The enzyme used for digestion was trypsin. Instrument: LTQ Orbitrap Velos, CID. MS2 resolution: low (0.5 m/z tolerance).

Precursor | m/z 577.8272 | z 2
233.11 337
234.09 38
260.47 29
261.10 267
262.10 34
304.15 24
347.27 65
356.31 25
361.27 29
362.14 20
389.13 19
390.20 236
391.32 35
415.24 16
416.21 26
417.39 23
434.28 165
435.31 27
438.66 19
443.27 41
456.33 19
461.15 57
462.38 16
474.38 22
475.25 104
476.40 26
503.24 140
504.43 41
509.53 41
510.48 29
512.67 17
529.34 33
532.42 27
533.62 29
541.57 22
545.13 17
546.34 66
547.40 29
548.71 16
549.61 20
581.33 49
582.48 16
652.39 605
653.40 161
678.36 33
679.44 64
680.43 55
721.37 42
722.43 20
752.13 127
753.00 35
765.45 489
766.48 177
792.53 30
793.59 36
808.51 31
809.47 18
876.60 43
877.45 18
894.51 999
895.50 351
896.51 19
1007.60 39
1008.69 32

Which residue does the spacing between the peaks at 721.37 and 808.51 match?
Measured gap 87.14 versus residue mass 87.03: a match to serine (S).

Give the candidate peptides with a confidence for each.
- FLEIAFSSLK	almost certain, 99%

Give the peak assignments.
{"a2": 233.11, "b2": 261.10, "y3": 347.27, "b3": 390.20, "b3 13C": 391.32, "y4-H2O": 416.21, "y4": 434.28, "y4 13C": 435.31, "a4": 475.25, "b4": 503.24, "a5": 546.34, "y5": 581.33, "y5 13C": 582.48, "y6": 652.39, "y6 13C": 653.40, "b6": 721.37, "b6 13C": 722.43, "y7": 765.45, "y7 13C": 766.48, "b7": 808.51, "b7 13C": 809.47, "y8": 894.51, "y9": 1007.60}

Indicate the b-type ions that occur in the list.
b2, b3, b4, b6 and b7.

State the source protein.
DNA polymerase III subunit gamma/tau (dnaX, Q601S8, Mesomycoplasma hyopneumoniae), residues 331 to 340.

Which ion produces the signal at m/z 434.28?
You are looking at y4 at m/z 434.28, which corresponds to the last 4 residues (SSLK), charge 1+.

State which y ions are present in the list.
y3, y4, y5, y6, y7, y8 and y9.